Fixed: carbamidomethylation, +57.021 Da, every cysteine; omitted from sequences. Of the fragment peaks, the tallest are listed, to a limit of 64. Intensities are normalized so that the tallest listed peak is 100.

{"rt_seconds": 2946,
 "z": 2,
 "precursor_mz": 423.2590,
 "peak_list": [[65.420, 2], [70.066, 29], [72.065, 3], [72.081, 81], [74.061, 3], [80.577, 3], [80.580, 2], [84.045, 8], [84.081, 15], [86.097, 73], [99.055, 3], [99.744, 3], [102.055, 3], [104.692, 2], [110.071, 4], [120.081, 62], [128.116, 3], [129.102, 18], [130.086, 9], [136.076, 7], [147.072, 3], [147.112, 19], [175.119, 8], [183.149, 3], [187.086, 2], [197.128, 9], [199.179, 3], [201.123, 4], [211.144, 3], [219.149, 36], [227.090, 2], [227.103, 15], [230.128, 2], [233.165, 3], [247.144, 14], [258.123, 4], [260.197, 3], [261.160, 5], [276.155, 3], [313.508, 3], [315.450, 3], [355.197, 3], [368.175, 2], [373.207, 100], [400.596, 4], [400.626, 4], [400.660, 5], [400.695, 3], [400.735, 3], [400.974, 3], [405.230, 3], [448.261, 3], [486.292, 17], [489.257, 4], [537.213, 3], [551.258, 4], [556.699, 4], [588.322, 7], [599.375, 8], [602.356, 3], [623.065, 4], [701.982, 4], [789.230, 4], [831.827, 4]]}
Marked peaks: 70.066 is immonium P, 72.081 is immonium V, 84.045 is immonium E-H2O, 84.081 is immonium K-NH3, 86.097 is immonium L/I, 102.055 is immonium E, 120.081 is immonium F, 129.102 is y1-H2O, 130.086 is y1-NH3, 147.112 is y1, 183.149 is internal-LP-CO, 211.144 is internal-LP, 219.149 is a2, 227.103 is internal-PE, 233.165 is internal-FL-CO, 247.144 is b2, 261.160 is internal-FL, 276.155 is y2, 355.197 is y3-H2O, 373.207 is y3, 486.292 is y4, 599.375 is y5
ID: VFLLPEK [95%]
Modifications: none
Chemical formula: C42H68N8O10
Theoretical neutral mass: 844.5058 Da
Precursor error: -2.8 ppm
Intensity explained: 78%
Backbone bonds with an ion: 5 of 6
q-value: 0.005
Residues whose order the peaks leave open: V1-F2

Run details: The origin of the sample is Schistosoma mansoni. Conditions of this sample: material: esophageal fragment of adult worm; time: adult, 45 days after mouse infection. Enzyme: trypsin. Mass spectrometer: Q Exactive HF.